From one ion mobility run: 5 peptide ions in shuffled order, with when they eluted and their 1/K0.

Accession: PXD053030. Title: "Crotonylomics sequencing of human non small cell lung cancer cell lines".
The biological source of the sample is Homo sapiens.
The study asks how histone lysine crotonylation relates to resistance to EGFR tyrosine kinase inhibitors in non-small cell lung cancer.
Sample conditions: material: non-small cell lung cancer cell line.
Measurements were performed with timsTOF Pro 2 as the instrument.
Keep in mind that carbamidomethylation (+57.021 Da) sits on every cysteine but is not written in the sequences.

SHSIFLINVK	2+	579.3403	36.3	0.925
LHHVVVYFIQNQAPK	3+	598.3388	29.3	0.901
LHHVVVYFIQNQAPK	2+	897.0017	29.3	1.151
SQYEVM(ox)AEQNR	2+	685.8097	10.5	0.976
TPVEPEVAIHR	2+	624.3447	19.3	0.947